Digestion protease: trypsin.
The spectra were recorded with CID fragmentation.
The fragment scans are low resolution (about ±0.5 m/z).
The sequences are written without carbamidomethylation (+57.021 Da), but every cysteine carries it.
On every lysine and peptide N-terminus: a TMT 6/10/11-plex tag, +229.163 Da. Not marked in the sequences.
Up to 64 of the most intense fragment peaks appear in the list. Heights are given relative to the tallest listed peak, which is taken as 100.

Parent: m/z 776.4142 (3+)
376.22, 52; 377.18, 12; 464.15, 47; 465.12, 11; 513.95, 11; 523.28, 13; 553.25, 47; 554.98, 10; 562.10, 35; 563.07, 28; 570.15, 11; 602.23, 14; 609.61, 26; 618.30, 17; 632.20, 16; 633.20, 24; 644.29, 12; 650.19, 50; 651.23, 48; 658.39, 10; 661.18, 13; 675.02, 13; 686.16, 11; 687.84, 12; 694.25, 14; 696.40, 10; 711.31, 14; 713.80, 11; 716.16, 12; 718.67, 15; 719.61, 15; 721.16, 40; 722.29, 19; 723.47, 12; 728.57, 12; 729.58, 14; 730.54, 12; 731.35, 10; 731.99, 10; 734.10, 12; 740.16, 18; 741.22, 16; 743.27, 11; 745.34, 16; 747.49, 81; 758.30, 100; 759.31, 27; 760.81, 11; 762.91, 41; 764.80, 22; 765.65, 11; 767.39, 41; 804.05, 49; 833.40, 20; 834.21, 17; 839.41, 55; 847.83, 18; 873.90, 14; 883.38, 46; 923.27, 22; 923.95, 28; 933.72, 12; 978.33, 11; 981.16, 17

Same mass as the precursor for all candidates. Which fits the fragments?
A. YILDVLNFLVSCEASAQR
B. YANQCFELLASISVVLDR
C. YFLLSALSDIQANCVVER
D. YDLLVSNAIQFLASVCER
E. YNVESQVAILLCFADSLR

The answer is YDLLVSNAIQFLASVCER, option D. For the b and y ions, the match counts are 4 for A, 2 for B, 2 for C, 10 for D and 1 for E.

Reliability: 0.99
Assigned peaks: y3 (464.15), y5 (650.19), y6 (721.16), b5 (833.40), b11^2 (747.49), b12^2 (804.05), b13^2 (839.41), b14^2 (883.38), y5-H2O (632.20), y5-NH3 (633.20), y3 isotope (465.12), y6 isotope (722.29)